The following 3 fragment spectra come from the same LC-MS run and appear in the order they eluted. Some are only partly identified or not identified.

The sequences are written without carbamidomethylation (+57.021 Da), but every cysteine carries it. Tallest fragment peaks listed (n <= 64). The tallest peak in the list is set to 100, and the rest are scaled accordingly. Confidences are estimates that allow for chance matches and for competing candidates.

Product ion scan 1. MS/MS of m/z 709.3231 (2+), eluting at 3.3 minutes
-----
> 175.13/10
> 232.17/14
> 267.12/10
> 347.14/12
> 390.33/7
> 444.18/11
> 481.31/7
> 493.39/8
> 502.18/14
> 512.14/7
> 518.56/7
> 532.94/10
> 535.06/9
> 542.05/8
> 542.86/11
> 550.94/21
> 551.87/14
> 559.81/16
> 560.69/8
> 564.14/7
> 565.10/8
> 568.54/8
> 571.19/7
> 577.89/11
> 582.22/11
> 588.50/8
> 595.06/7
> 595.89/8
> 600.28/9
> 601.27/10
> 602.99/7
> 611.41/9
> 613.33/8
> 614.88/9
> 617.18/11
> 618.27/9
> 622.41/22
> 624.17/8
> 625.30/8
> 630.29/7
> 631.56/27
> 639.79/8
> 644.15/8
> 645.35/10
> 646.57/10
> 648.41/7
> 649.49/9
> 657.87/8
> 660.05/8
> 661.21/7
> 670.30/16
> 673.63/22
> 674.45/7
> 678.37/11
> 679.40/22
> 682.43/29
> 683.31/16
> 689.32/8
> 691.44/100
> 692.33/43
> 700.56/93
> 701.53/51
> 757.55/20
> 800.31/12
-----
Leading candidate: SSGSGKM[Oxidation]SYTSPGR
Confidence: 0.40
Labelled peaks:
175.13 y1 or b2
232.17 y2 or b3
622.41 y12^2 or b13^2
700.56 precursor-18^2

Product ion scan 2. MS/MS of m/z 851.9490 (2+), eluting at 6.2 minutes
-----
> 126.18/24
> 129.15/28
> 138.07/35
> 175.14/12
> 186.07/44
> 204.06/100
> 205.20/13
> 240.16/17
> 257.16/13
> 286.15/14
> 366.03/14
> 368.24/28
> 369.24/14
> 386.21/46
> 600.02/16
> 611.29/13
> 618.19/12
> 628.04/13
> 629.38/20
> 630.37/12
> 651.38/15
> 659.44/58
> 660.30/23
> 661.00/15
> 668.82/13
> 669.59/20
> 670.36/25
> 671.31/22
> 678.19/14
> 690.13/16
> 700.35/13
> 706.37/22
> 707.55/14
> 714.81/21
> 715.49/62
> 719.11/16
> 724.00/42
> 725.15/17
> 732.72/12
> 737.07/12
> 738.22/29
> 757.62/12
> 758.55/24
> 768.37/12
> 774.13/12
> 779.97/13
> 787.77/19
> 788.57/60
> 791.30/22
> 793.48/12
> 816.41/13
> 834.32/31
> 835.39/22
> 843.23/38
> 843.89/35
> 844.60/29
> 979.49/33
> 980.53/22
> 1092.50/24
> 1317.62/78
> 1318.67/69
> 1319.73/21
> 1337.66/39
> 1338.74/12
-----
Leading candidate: KKEPQISTTTHYNR
Confidence: 0.99
Molecular formula: C73H119N23O24
Bond coverage: 7 of 13
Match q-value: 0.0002
Protein: Receptor-type tyrosine-protein phosphatase zeta (PTPRZ1, P23471)
Protein positions: 456-469
Order not shown by the fragments: P4-Q5, S7-T8, T9-N13
Labelled peaks:
175.14 y1
240.16 b2-17
257.16 b2
368.24 b3-18
386.21 b3
611.29 b5
659.44 y11^2
706.37 b6-18
724.00 y12^2
787.77 y13^2
791.30 y6
793.48 b7-18
843.23 precursor-18^2
843.89 precursor-17^2
979.49 y8
980.53 y8+i
1092.50 y9
1317.62 y11
1318.67 y11+i

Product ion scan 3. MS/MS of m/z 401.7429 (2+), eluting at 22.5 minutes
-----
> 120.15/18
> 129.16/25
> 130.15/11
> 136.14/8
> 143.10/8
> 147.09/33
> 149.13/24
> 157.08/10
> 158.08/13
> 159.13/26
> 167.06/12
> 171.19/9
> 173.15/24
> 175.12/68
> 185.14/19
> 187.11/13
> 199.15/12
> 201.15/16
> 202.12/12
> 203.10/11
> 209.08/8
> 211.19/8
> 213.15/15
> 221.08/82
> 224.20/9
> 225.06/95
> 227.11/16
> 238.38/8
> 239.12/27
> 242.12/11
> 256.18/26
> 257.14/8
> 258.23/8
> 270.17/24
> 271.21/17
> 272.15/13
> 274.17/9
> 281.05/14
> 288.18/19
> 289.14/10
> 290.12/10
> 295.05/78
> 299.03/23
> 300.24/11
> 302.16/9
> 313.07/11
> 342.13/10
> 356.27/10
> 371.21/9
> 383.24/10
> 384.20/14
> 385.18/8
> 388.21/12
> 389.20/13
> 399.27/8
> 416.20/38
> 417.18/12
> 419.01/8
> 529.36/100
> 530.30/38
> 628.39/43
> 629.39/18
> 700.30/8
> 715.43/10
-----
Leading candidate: SSVLQLR
Confidence: 0.95
Molecular formula: C34H63N11O11
Bond coverage: 5 of 6
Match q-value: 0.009
Protein: Neuronal pentraxin-1 (NPTX1, Q15818)
Protein positions: 56-62
Order not shown by the fragments: L6-R7
Labelled peaks:
147.09 a2
157.08 b2-18 or y1-18
158.08 y1-17 or b2-17
175.12 y1 or b2
256.18 b3-18
270.17 y2-18
274.17 b3
288.18 y2
399.27 y3-17
416.20 y3
417.18 y3+i
529.36 y4
530.30 y4+i
628.39 y5
629.39 y5+i
715.43 y6

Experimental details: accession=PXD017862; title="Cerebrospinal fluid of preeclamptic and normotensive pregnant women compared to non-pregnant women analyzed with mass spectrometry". Biological source: Homo sapiens. Sample conditions: material: cerebrospinal fluid. Digest: trypsin. MS/MS acquired on Orbitrap Fusion Lumos. Low-resolution MS/MS; allow 0.5 m/z on fragment masses.